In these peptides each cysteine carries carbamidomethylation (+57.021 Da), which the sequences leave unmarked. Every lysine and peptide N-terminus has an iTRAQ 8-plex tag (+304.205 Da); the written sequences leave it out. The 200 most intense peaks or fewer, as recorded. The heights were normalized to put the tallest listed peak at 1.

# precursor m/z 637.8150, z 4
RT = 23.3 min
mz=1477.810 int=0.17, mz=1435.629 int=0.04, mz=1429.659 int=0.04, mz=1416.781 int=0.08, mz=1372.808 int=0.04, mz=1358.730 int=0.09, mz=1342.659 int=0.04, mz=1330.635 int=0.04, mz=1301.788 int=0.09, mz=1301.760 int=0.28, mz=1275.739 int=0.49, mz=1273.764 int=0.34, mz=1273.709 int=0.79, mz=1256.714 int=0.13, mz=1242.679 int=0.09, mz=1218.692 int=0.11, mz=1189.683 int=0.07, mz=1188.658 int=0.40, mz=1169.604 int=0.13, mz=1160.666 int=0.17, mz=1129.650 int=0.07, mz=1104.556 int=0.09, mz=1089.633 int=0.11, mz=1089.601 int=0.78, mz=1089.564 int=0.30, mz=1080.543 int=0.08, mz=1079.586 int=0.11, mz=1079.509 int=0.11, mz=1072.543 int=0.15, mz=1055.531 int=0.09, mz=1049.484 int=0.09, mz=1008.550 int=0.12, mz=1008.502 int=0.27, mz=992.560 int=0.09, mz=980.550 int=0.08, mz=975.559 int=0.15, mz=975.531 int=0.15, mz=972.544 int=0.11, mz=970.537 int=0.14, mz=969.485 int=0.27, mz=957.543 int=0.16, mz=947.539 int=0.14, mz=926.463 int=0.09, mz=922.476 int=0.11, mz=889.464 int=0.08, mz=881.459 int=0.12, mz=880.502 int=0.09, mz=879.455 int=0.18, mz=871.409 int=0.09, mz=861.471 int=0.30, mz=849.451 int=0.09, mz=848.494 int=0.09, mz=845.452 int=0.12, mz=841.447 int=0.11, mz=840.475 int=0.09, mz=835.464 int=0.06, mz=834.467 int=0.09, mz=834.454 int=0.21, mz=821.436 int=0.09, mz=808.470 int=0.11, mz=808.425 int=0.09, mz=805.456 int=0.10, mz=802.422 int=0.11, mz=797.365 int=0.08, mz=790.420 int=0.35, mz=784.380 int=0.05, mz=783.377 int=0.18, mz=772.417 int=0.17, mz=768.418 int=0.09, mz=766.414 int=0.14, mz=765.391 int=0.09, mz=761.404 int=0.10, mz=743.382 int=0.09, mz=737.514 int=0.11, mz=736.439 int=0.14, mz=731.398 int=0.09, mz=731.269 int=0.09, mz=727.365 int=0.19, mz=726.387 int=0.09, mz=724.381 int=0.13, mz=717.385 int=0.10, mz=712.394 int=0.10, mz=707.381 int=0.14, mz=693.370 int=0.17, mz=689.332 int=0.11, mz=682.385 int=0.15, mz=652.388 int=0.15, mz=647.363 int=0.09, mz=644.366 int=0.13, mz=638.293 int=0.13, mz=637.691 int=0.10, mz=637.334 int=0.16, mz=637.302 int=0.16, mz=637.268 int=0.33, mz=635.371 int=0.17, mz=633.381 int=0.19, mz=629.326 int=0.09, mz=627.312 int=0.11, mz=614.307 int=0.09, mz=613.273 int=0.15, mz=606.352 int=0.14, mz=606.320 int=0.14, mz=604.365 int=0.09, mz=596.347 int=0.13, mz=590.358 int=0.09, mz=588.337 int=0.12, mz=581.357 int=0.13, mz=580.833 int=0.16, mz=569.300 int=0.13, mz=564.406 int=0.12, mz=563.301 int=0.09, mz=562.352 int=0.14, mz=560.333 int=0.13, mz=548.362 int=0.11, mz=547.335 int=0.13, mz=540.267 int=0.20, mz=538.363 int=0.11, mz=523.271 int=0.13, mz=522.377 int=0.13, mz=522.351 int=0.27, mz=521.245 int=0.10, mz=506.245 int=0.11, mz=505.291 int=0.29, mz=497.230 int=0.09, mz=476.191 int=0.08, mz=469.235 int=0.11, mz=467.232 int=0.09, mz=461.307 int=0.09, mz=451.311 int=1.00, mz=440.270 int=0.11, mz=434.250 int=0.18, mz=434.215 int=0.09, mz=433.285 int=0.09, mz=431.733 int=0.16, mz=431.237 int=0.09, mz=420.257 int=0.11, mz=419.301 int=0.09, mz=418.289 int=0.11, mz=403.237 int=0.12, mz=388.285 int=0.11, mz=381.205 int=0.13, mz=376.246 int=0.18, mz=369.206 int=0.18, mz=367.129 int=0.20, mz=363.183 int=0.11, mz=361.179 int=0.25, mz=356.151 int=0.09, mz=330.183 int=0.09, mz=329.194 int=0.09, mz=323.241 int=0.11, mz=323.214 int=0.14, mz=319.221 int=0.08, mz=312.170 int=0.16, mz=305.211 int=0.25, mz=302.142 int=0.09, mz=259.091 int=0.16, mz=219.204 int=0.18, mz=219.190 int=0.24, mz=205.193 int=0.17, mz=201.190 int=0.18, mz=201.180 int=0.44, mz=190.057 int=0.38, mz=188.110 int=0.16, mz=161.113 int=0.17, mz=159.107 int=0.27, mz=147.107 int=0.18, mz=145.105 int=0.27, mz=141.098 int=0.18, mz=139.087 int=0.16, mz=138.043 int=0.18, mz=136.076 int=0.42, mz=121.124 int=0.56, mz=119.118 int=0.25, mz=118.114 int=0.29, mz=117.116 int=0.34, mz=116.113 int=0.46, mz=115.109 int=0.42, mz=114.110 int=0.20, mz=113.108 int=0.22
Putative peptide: EATTTAEALSSSVDDDEAK [99%]
Elemental formula: C91[13C]14H174N26[15N]2O44
Error: -13.3 ppm
Intensity explained: 22%
Cleavages seen: 11 of 18
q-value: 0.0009
Precursor neutral mass: 2547.231 Da
Order not fixed by the main ion series: A8-D14, D16-E17
Matched peaks: 113.108 reporter | 114.110 reporter | 115.109 reporter | 116.113 reporter | 117.116 reporter | 118.114 reporter | 119.118 reporter | 305.211 whole tag | 434.250 b1 | 451.311 y1 | 505.291 b2 | 522.351 y2 | 588.337 b3-H2O | 606.352 b3 | 633.381 y3-H2O | 707.381 b4 | 766.414 y4 | 790.420 b5-H2O | 808.425 b5 | 861.471 b6-H2O | 879.455 b6 | 881.459 y5 | 1008.502 b7 | 1049.484 y18-NH3 2+

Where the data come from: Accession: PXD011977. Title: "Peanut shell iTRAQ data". Sampled organism(s): Arachis hypogaea. iTRAQ-labelled peptides pooled, fractionated by high-pH (pH 9.8) reversed-phase HPLC on a Prominence system, fractions analysed on a TripleTOF 5600. Sample details: run type: fraction series; material: shell; extract: high-pH reversed-phase peptide fraction; itraq channels: mixed treatment conditions. Protease used: trypsin. What were the spectra measured on? TripleTOF 5600.